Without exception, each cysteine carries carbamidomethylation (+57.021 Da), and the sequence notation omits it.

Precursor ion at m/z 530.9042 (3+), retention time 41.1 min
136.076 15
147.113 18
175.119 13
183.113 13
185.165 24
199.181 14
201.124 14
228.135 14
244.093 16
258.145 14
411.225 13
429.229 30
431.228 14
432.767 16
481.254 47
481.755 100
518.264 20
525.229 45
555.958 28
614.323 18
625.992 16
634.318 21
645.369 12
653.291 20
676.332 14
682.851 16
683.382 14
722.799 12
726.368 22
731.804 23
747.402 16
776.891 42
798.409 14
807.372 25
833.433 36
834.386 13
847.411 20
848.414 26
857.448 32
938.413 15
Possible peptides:
1. KEEEHMMDWVEK (99%)
Mods: none
Molecular formula: C68H103N17O23S2
Calculated mass: 1589.6854 Da
Intensity explained: 21%
Interpreted peaks: y1 +K at 147.113, y5 at 676.332, y6 +M at 807.372, y7 +M at 938.413, y11++ at 731.804, b2 +KE at 258.145, b5 +EEH at 653.291, b11++ at 722.799, p-NH3+++ at 525.229

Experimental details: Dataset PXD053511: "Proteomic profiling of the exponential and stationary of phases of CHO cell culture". Sample source (organism): Cricetulus griseus. Recorded for this sample: strain: CHO-K1GS (non-antibody producing); material: cell pellet; medium: CD FortiCHO with 4 mM L-glutamine; treatment: cycloheximide before harvest; dose: 100 µg/ml for 5 min; time: 96 h (exponential phase). The protein sample was treated with trypsin for digestion. Acquired on Orbitrap Eclipse with HCD.